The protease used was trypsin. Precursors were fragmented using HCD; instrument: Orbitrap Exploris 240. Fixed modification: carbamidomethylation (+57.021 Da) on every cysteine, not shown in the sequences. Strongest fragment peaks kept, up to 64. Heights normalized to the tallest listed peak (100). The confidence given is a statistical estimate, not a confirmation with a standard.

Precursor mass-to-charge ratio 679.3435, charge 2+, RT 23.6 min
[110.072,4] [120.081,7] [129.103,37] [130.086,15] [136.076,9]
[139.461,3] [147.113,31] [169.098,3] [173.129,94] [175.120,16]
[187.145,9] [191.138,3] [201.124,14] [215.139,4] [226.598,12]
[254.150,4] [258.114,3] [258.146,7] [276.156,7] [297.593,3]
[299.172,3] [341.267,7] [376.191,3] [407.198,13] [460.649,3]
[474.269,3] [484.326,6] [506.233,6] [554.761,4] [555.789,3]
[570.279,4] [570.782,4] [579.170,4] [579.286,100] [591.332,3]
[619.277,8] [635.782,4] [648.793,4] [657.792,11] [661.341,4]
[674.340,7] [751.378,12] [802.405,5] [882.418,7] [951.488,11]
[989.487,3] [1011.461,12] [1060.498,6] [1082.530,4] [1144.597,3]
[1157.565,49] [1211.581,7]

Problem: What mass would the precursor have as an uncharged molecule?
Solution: Applying (m/z − 1.00728) × 2 yields 1356.672 Da.

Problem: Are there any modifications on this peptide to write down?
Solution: None to report.

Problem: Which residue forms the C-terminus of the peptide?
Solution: Lysine, symbol K.

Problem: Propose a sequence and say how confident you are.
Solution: SIPADRVPDMEK (99%)

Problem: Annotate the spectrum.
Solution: 129.10 is y(1)-H2O, 130.09 is y(1)-NH3, 147.11 is y(1), 169.10 is PA internal, 173.13 is a(2), 201.12 is b(2), 258.15 is y(2)-H2O, 276.16 is y(2), 407.20 is y(3), 570.28 is y(10)-H2O++, 570.78 is y(10)-NH3++, 579.29 is y(10)++, 619.28 is y(5), 951.49 is b(9), 989.49 is y(8), 1060.50 is y(9), 1082.53 is b(10), 1157.57 is y(10), 1211.58 is b(11)

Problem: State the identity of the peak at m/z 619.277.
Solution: m/z 619.277, ion y(5), the last 5 residues (PDMEK), charge 1+.

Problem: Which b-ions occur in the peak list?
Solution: b2, b9, b10 and b11.

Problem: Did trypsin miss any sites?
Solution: Yes: after R6 (1 in all).

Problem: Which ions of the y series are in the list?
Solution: y1, y2, y3, y5, y8, y9 and y10.